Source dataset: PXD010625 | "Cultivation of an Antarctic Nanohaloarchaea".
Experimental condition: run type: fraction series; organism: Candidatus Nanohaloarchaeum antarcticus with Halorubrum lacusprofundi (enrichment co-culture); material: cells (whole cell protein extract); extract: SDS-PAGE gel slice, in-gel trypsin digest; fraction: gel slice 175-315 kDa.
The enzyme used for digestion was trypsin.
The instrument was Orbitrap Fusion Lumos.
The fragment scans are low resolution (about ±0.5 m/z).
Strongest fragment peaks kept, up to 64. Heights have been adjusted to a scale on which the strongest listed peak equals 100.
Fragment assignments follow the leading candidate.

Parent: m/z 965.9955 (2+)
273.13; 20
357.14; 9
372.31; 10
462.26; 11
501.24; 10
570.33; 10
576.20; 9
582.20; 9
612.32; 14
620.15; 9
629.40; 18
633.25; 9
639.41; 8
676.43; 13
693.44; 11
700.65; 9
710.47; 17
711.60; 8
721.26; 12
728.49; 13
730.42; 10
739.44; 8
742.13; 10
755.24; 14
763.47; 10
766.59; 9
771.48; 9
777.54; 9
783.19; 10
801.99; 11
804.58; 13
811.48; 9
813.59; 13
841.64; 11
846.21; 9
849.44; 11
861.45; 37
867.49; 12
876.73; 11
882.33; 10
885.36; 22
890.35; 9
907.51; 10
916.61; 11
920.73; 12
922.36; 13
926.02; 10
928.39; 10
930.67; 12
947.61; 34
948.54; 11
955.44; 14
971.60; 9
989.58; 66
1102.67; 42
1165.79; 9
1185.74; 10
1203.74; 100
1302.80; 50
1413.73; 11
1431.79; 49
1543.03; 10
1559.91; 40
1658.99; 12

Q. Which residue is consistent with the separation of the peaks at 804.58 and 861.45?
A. Here the gap is 56.87, a match for glycine (G) with its residue mass of 57.02.

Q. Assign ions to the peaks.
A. 273.13 is b3; 372.31 is b4; 462.26 is y4; 612.32 is b6-NH3; 629.40 is b6; 676.43 is y6; 710.47 is b7-H2O; 711.60 is b7-H2O+i; 728.49 is b7; 804.58 is y7; 811.48 is b8-H2O; 861.45 is y8; 971.60 is y9-H2O; 989.58 is y9; 1102.67 is y10; 1185.74 is y11-H2O; 1203.74 is y11; 1302.80 is y12; 1431.79 is y13; 1559.91 is y14; 1658.99 is y15

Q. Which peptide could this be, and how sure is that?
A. {"SGQVQEVTIQGQTITGER": "99%"}

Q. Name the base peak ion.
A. Ion y11 is the peak at m/z 1203.74: the last 11 residues (TIQGQTITGER), charge 1+.

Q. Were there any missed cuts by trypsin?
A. Zero missed sites.

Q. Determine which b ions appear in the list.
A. b3, b4, b6 and b7.